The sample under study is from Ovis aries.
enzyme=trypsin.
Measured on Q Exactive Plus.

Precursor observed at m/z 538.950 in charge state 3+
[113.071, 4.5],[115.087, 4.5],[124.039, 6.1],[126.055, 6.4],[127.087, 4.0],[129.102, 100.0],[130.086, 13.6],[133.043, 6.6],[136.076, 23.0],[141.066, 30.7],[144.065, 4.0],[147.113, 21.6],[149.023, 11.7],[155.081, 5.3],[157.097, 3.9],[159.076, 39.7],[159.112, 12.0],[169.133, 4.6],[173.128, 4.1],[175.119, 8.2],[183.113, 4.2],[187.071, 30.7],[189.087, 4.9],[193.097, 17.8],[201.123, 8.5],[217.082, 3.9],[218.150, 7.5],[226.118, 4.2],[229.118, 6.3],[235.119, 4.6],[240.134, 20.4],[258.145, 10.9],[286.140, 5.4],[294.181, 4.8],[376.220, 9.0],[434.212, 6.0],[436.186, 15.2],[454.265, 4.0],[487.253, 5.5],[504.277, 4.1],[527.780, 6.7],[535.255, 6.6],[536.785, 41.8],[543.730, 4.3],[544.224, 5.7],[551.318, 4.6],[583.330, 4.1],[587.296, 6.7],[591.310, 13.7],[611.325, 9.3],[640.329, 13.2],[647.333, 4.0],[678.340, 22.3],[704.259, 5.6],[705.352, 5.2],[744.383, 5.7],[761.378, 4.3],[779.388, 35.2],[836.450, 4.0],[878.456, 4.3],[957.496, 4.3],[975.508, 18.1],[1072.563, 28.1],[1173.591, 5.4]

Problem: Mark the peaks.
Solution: 147.113 (y1 +K), 218.150 (y2 +A), 376.220 (y4 +GT), 504.277 (y5 +Q), 591.310 (y6 +S), 678.340 (y7 +S), 779.388 (y8 +T), 878.456 (y9 +V), 975.508 (y10 +P), 1072.563 (y11 +P), 536.785 (y11(2+)), 187.071 (b2 +GE), 286.140 (b3 +V), 640.329 (b6 +EKP), 836.450 (b8 +PV), 129.102 (y1-H2O), 130.086 (y1-NH3), 201.123 (y2-NH3), 487.253 (y5-NH3), 761.378 (y8-H2O), 957.496 (y10-H2O), 527.780 (y11-H2O(2+)), 159.076 (a2), 258.145 (a3), 189.087 (int. TS), 229.118 (int. EV), 294.181 (int. PPV), 454.265 (int. VEKP)

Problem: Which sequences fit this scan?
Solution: GEVEKPPVTSSQGTAK 99%

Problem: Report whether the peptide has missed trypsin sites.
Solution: Missed cleavages: none.

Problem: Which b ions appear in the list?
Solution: b2, b3, b6 and b8.